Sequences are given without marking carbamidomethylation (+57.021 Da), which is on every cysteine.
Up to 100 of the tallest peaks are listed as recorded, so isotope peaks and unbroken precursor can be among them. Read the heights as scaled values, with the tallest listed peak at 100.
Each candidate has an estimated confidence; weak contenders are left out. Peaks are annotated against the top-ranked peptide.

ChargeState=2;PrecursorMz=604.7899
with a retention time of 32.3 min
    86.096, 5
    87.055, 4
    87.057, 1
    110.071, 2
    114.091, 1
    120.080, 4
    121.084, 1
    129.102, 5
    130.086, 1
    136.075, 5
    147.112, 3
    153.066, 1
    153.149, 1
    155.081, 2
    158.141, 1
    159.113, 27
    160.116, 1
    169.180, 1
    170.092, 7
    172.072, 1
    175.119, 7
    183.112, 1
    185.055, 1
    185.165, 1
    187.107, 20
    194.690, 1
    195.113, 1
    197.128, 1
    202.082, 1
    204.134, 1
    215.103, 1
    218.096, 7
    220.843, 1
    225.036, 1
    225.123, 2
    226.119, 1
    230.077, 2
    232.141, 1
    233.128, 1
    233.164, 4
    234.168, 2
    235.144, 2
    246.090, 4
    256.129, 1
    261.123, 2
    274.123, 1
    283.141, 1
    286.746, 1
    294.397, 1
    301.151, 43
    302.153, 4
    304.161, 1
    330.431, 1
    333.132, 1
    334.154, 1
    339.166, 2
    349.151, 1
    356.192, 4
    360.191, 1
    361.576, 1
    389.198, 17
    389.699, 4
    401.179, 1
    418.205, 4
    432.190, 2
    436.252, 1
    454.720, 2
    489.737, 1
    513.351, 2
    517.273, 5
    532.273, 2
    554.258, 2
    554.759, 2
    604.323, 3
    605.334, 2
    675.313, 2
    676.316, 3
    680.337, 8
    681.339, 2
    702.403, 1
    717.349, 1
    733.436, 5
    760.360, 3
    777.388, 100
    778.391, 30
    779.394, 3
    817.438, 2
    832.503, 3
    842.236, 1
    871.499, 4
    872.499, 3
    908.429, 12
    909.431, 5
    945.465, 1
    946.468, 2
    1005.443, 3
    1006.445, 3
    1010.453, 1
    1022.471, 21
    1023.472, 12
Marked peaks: 175.119 = y1 +R, 304.161 = y2 +E, 418.205 = y3 +N, 517.273 = y4 +V, 680.337 = y5 +Y, 777.388 = y6 +P, 389.198 = y6^2, 908.429 = y7 +M, 454.720 = y7^2, 1022.471 = y8 +N, 187.107 = b2 +SV, 301.151 = b3 +N, 432.190 = b4 +M, 401.179 = y3-NH3, 760.360 = y6-NH3, 1005.443 = y8-NH3, 283.141 = b3-H2O, 159.113 = a2, 218.096 = int. NM-CO, 233.128 = int. PY-CO, 246.090 = int. NM, 261.123 = int. PY, 360.191 = int. PYV, 87.055 = Imm-N, 136.075 = Imm-Y, 160.116 = a2 M+1, 302.153 = b3 M+1, 389.699 = y6^2 M+1, 681.339 = y5 M+1, 778.391 = y6 M+1, 779.394 = y6 M+2, 909.431 = y7 M+1, 1006.445 = y8-NH3 M+1, 1023.472 = y8 M+1
Potential peptides:
#1 SVNMPYVNER 99%
Modifications: none | Calculated monoisotopic mass: 1207.5656 Da | Mass error: -0.3 ppm | Explained intensity: 75% | Bond coverage: 8 of 9 | Protein match: Small ribosomal subunit protein uS2 (rpsB, A0A2G9IGJ8) | Position in protein: 86-95 | Species: Prevotella intermedia | Specificity: one end was not made by the enzyme

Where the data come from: The sample comes from Prevotella intermedia ATCC 25611 = DSM 20706. Digestion was done with trypsin. Acquisition was done on Orbitrap Fusion Lumos.